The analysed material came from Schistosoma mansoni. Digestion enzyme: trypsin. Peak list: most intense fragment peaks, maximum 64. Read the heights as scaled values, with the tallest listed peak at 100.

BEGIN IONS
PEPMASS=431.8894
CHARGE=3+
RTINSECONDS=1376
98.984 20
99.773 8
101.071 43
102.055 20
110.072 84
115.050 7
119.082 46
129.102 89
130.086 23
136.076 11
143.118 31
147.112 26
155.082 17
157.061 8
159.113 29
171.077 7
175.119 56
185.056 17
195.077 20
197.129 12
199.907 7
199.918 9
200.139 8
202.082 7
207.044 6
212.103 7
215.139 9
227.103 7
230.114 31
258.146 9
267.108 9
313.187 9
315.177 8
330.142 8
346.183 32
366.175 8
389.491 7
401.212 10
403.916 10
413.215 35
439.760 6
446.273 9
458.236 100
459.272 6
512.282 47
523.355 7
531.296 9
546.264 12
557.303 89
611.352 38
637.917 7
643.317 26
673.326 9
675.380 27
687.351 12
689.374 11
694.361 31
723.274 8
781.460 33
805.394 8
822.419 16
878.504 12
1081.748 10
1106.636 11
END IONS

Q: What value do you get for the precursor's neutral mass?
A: That works out to 1292.646 Da: (m/z − 1.00728) × 3.

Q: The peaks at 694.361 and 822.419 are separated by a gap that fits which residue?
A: The gap comes to 128.058. The residue that fits is glutamine (Q), residue mass 128.059.

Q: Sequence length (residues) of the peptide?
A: 11 residues.

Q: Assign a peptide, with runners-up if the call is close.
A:
- TQLEQHVGPER: 99%

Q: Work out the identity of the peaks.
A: 101.071 is immonium Q | 102.055 is immonium E | 110.072 is immonium H | 175.119 is y1 | 212.103 is b2-H2O | 230.114 is b2 | 401.212 is y3 | 458.236 is y4 | 557.303 is y5 | 694.361 is y6 | 805.394 is y7-NH3 | 822.419 is y7